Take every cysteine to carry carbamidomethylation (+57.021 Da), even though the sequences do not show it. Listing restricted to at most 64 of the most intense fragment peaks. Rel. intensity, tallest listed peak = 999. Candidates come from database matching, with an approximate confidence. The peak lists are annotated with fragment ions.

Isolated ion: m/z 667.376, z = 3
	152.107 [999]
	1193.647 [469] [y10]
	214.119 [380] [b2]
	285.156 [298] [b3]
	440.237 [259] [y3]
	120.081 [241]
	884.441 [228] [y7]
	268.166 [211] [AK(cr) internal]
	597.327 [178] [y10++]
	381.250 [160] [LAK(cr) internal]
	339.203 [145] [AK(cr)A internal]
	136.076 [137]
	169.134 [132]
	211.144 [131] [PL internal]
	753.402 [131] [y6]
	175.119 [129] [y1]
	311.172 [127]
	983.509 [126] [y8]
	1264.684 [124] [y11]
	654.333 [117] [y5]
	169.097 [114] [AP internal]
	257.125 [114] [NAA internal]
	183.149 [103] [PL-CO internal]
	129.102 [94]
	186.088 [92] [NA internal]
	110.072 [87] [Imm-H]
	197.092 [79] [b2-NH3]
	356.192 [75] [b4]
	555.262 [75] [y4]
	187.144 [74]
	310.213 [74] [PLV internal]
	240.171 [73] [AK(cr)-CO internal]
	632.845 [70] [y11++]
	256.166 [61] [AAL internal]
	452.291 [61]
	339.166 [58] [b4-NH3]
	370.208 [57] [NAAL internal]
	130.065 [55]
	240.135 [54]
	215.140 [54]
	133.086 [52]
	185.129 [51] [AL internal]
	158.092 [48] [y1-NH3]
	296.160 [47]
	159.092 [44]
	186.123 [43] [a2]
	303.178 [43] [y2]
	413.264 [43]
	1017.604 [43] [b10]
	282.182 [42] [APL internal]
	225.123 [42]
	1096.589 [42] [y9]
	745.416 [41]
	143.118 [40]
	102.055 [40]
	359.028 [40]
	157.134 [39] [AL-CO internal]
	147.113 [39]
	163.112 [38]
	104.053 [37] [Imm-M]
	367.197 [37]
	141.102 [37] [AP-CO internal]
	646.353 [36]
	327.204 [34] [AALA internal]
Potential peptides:
#1 VNAALAK(cr)APLVMVVDHQR, 0.99
PTMs: crotonylation on K7
Elemental formula: C89H150N26O24S
Intensity explained: 65%
Bonds covered: 14 of 17
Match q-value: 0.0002
Protein: NADH-quinone oxidoreductase subunit G (nuoG, Q8XCX2)
Protein positions: 580-597

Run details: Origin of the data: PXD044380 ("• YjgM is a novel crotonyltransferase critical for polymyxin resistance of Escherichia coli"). The sample was sourced from Escherichia coli. Experimental condition: material: whole-cell protein; genotype: wild type; extract: crotonyl-lysine peptide enrichment. The proteins underwent trypsin digestion. Acquisition details: instrument Q Exactive, fragmentation HCD.